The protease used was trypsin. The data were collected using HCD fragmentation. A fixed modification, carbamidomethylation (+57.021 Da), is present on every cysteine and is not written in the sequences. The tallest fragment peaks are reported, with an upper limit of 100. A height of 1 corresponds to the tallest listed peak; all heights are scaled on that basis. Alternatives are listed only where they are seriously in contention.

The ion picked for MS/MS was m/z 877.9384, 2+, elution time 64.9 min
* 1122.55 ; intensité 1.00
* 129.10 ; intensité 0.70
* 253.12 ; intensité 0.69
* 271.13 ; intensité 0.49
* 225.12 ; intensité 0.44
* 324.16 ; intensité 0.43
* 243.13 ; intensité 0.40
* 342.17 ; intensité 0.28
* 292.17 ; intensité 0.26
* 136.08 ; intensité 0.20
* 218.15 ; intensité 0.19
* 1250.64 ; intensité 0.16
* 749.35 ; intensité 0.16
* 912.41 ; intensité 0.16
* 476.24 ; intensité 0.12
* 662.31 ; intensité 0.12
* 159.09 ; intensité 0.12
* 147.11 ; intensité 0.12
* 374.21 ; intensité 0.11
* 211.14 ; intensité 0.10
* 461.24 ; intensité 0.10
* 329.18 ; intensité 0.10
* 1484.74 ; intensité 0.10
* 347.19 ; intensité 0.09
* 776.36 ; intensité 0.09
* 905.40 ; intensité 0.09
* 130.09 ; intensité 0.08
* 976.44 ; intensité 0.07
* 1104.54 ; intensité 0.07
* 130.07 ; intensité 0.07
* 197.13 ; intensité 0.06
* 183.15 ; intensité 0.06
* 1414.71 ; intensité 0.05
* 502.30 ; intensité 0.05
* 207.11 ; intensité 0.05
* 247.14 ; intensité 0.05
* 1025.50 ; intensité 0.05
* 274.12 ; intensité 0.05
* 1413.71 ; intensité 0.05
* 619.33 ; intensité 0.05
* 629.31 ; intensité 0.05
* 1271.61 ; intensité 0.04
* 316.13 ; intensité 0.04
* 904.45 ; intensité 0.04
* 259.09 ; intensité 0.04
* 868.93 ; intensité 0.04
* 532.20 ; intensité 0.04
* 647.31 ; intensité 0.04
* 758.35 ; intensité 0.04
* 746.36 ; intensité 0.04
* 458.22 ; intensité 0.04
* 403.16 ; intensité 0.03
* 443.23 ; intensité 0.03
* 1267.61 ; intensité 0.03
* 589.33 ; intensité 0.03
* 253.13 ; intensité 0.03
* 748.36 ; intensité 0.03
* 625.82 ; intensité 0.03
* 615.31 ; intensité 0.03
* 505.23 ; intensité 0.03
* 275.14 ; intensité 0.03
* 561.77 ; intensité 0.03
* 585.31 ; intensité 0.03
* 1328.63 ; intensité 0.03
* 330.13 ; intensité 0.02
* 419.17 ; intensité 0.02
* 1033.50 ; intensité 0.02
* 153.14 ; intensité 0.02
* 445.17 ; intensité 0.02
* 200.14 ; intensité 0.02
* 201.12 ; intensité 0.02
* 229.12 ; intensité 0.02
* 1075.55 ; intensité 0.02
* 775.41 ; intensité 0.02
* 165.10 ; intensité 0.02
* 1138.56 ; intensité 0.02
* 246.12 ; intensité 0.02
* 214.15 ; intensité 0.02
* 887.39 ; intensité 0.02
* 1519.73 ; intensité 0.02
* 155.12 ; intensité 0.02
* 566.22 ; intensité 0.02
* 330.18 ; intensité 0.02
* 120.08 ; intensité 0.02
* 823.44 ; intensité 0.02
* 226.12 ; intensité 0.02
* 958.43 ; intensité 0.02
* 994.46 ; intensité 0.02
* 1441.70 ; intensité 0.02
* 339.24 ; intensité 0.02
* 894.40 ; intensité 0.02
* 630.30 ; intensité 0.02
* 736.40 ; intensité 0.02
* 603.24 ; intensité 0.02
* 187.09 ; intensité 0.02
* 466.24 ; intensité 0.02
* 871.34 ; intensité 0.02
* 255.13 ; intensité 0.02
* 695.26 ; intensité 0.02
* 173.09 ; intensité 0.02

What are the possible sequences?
{"(+42.01)-DLAYKPLYSWEEAK": "99%"}

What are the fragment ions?
* 147.11 = y1 +K
* 218.15 = y2 +A
* 347.19 = y3 +E
* 476.24 = y4 +E
* 662.31 = y5 +W
* 749.35 = y6 +S
* 912.41 = y7 +Y
* 1025.50 = y8 +L
* 1122.55 = y9 +P
* 561.77 = y9++
* 1250.64 = y10 +K
* 625.82 = y10++
* 1413.71 = y11 +Y
* 1484.74 = y12 +A
* 271.13 = b2 +(+42.01)-DL
* 342.17 = b3 +A
* 505.23 = b4 +Y
* 129.10 = y1-H2O
* 130.09 = y1-NH3
* 200.14 = y2-H2O
* 201.12 = y2-NH3
* 329.18 = y3-H2O
* 458.22 = y4-H2O
* 894.40 = y7-H2O
* 1104.54 = y9-H2O
* 253.12 = b2-H2O
* 324.16 = b3-H2O
* 615.31 = b5-H2O
* 1075.55 = b9-H2O
* 243.13 = a2
* 868.93 = parent-H2O++
* 183.15 = int PL-CO
* 211.14 = int PL
* 246.12 = int SW-CO
* 259.09 = int EE
* 274.12 = int SW
* 292.17 = int YK
* 316.13 = int WE
* 330.13 = int EEA
* 339.24 = int KPL
* 374.21 = int PLY
* 403.16 = int SWE
* 445.17 = int WEE
* 461.24 = int PLYS
* 502.30 = int YKPL
* 532.20 = int SWEE
* 566.22 = int YSWE
* 776.36 = int PLYSWE
* 136.08 = Imm-Y
* 159.09 = Imm-W
* 1414.71 = y11 isotope

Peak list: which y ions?
y1, y2, y3, y4, y5, y6, y7, y8, y9, y10, y11 and y12.

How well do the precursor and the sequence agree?
Theoretical m/z 877.9354; mass error +3.4 ppm.